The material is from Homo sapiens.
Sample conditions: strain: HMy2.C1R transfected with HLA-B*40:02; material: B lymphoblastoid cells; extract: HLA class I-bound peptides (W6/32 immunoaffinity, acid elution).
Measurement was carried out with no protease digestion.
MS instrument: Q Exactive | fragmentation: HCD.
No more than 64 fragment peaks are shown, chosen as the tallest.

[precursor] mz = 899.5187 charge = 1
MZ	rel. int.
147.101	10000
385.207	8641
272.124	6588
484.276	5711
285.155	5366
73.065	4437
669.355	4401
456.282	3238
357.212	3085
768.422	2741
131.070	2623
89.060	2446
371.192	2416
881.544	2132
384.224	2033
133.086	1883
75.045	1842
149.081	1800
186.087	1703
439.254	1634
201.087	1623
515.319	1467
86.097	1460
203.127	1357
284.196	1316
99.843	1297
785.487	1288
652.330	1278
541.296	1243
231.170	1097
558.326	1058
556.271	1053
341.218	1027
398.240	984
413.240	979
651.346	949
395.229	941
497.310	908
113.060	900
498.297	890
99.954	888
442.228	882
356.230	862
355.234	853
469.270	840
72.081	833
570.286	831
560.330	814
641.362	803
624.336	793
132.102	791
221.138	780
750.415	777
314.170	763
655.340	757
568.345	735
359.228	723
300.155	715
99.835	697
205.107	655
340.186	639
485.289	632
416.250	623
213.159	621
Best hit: AEALVGQVL (prob. 99%)
Modified residues: none
Elemental formula: C40H70N10O13
Calculated mass: 898.5124 Da
Precursor mass error: -1.1 ppm
Matched intensity: 53%
Backbone bonds with an ion: 7 of 8
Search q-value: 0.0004
Protein: Conserved oligomeric Golgi complex subunit 2 (COG2, Q14746)
Location: 243-251
Residues whose order the peaks leave open: A1-E2
Peak identities: 132.102 = y1+, 231.170 = y2+, 359.228 = y3+, 416.250 = y4+, 515.319 = y5+, 201.087 = b2+, 272.124 = b3+, 385.207 = b4+, 484.276 = b5+, 541.296 = b6+, 669.355 = b7+, 768.422 = b8+, 213.159 = y2-H2O+, 341.218 = y3-H2O+, 398.240 = y4-H2O+, 651.346 = b7-H2O+, 652.330 = b7-NH3+, 750.415 = b8-H2O+, 357.212 = a4+, 456.282 = a5+, 641.362 = a7+, 284.196 = int(ALV), 285.155 = int(VGQ), 314.170 = int(EAL), 384.224 = int(VGQV), 413.240 = int(EALV), 72.081 = immonium V, 86.097 = immonium L/I